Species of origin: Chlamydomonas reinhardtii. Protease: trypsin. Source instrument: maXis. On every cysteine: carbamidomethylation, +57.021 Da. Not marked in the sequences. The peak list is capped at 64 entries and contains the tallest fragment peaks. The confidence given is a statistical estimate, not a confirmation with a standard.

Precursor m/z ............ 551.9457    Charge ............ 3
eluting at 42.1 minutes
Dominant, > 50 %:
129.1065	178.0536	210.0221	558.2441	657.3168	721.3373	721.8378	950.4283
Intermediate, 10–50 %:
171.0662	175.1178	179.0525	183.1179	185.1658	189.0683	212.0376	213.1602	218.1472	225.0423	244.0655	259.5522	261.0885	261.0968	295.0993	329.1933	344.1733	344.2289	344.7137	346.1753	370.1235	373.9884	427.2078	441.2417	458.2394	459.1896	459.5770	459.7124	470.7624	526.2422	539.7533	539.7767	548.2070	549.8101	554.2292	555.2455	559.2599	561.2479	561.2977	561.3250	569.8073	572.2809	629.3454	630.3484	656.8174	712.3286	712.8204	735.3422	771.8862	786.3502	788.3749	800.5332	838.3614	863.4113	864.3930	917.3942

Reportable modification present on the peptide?
Nope.

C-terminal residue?
R, that is, arginine.

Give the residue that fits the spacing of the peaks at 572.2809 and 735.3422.
The gap is 163.0613, which matches tyrosine (Y), residue mass 163.0633.

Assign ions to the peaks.
721.8378: y12++ isotope, 721.3373: y12++, 950.4283: y8, 657.3168: y11++ isotope, 863.4113: y7, 213.1602: b2, 656.8174: y11++, 185.1658: a2, 329.1933: y3, 572.2809: y5, 712.8204: y12-NH3++, 712.3286: y12-H2O++, 458.2394: y4, 539.7767: y9++, 735.3422: y6, 175.1178: y1, 555.2455: y5-NH3

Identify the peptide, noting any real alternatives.
  LVESFKSQYNEGPR (prob. 99%)

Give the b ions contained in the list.
b2.

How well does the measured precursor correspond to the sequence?
We calculate m/z 551.9459, so the error is -0.3 ppm.

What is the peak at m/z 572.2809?
You are looking at y5 at m/z 572.2809, which corresponds to the last 5 residues (NEGPR), charge 1+.

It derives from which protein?
60S ribosomal protein L7a (CHLRE_12g529651v5, A0A2K3D4Q4), residues 147 to 160.